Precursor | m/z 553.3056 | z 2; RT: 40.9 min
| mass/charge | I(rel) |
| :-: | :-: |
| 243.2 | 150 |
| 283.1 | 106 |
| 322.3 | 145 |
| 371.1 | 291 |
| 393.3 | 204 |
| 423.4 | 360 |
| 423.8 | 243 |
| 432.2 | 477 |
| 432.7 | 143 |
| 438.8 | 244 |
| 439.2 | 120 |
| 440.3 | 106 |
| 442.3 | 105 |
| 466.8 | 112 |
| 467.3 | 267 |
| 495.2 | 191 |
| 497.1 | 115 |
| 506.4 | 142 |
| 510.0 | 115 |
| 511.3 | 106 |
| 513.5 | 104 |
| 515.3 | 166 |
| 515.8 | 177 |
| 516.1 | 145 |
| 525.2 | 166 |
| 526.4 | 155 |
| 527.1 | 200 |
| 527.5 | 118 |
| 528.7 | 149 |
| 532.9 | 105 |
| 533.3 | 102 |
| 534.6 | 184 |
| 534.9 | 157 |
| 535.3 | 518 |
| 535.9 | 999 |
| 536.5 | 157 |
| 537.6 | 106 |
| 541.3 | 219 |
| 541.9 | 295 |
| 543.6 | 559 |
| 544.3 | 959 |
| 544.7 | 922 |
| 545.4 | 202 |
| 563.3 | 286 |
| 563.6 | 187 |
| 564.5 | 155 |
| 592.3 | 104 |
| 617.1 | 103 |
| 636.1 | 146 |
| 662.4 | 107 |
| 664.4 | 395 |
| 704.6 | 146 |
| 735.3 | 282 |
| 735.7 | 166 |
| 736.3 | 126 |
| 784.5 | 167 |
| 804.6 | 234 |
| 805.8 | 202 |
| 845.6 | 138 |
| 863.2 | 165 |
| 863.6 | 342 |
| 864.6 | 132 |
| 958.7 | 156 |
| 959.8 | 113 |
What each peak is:
322.3 y2
393.3 y3
506.4 y4
563.3 y5
664.4 y6
735.3 y7
863.6 y8
432.2 y8++
243.2 b2
371.1 b3
442.3 b4
784.5 b8
544.3 precursor-H2O++
864.6 y8 iso1
Suggested sequence: LEQATGLAFR
Conf.: confident, 99%
Theoretical neutral mass: 1104.5928 Da
Precursor mass error: +3.5 ppm
Explained intensity: 28%
Bonds covered: 7 of 9
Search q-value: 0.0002
Precursor neutral mass: 1104.597 Da

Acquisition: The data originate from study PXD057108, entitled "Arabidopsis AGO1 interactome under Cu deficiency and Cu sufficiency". Sample: Arabidopsis thaliana. Experimental condition: strain: Col-0; material: seedlings; time: 12 days growth; extract: Strep-Tactin affinity purification of TST-AGO1 complexes. Proteolysis: trypsin. Spectra were acquired by CID fragmentation; the instrument was Orbitrap Fusion. Low-resolution MS/MS; allow 0.5 m/z on fragment masses.